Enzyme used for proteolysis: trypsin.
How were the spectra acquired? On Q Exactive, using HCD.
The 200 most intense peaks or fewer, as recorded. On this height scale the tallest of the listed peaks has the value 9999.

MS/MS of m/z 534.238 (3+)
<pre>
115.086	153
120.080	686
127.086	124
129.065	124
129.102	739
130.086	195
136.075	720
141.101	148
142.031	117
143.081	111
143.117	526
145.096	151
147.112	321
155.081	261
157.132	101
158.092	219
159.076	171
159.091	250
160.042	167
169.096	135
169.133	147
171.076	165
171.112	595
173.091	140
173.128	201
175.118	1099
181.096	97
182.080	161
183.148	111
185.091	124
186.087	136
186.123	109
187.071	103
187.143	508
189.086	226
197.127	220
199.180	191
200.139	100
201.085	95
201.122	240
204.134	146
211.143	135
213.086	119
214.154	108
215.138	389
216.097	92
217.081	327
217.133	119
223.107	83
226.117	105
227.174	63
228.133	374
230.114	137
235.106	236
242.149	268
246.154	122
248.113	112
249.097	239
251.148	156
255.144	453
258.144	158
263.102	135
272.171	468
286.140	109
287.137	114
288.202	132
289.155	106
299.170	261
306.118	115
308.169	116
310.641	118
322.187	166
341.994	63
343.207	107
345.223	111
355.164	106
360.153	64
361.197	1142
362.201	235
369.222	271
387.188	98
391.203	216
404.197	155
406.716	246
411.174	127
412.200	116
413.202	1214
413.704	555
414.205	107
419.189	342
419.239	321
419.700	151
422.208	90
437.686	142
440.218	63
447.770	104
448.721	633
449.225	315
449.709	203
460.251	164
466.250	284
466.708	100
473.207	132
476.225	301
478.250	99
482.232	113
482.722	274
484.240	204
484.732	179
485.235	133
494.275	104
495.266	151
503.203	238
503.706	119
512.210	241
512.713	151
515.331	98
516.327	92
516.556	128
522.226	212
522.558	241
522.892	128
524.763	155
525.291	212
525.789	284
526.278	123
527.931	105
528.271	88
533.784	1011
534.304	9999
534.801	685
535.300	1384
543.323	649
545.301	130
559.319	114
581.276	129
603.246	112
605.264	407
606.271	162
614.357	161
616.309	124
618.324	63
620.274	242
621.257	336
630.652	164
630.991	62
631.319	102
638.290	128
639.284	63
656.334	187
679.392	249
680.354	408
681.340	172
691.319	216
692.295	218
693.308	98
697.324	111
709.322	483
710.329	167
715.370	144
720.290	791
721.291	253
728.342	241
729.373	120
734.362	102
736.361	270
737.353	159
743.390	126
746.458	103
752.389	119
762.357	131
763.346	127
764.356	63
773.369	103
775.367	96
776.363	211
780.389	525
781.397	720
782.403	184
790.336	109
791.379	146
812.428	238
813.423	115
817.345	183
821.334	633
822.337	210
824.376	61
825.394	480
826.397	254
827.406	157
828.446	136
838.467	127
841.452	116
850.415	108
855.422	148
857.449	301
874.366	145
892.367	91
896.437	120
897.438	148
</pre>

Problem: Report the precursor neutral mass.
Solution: Multiplying (m/z − 1.00728) by 3 gives a neutral mass of 1599.692 Da.

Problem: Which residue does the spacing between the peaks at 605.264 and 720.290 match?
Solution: Observed 115.026, residue mass 115.027, matched to aspartate (D).

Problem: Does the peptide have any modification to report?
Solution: No, there is none to report.

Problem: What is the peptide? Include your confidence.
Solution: QHGISDAATDEDWR (prob. 0.99)

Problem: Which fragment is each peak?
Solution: 175.118 is y1 +R | 361.197 is y2 +W | 476.225 is y3 +D | 605.264 is y4 +E | 720.290 is y5 +D | 821.334 is y6 +T | 411.174 is y6^2 | 892.367 is y7 +A | 638.290 is b6 | 709.322 is b7 +A | 355.164 is b7^2 | 158.092 is y1-NH3 | 874.366 is y7-H2O | 437.686 is y7-H2O^2 | 473.207 is y8-H2O^2 | 248.113 is b2-H2O | 249.097 is b2-NH3 | 306.118 is b3-NH3 | 620.274 is b6-H2O | 621.257 is b6-NH3 | 310.641 is b6-H2O^2 | 691.319 is b7-H2O | 692.295 is b7-NH3 | 258.144 is int. GIS | 308.169 is int. HGI | 387.188 is int. ISDA | 159.091 is immonium W | 362.201 is y2 13C | 606.271 is y4 13C | 710.329 is b7 13C | 721.291 is y5 13C | 822.337 is y6 13C

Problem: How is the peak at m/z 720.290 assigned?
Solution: m/z 720.290 is labelled y5, which refers to the last 5 residues (DEDWR), charge 1+.

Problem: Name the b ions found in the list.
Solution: b6 and b7.

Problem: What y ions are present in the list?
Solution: y1, y2, y3, y4, y5, y6 and y7.

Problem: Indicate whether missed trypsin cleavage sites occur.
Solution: Count: 0.